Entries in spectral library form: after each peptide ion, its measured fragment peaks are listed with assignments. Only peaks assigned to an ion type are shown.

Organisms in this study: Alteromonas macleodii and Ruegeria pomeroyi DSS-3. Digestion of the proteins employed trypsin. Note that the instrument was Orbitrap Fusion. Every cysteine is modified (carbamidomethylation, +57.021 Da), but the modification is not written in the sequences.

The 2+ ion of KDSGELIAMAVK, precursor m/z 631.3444
187.07, 8 [int. GE]
203.08, 21 [int. AM]
226.12, 45 [b2-H2O]
227.10, 26 [b2-NH3]
228.17, 11 [y2-H2O]
244.13, 52 [b2]
246.18, 73 [y2]
274.10, 12 [int. SGE]
274.12, 16 [int. AMA]
300.15, 11 [int. GEL]
316.17, 7 [int. IAM]
317.22, 55 [y3]
331.16, 12 [b3]
372.20, 9 [b7++]
373.19, 10 [int. AMAV]
387.19, 25 [int. SGEL]
388.18, 7 [b4]
389.13, 18 [int. DSGE]
407.72, 26 [b8++]
448.26, 47 [y4]
499.21, 10 [b5-H2O]
500.20, 8 [b5-NH3]
517.23, 21 [b5]
519.30, 66 [y5]
612.30, 10 [b6-H2O]
613.28, 9 [b6-NH3]
622.34, 19 [prec-H2O++]
622.83, 36 [prec-NH3++]
715.40, 11 [a7]
726.37, 9 [b7-NH3]
743.39, 44 [b7]
745.47, 31 [y7]
796.42, 10 [b8-H2O]
797.41, 13 [b8-NH3]
814.43, 94 [b8]
931.53, 27 [y9]
945.47, 57 [b9]
988.51, 11 [a10]
998.50, 9 [b10-H2O]
1016.51, 78 [b10]
1018.56, 77 [y10]
1115.57, 26 [b11]
1133.59, 100 [y11]
Est. probability: 99%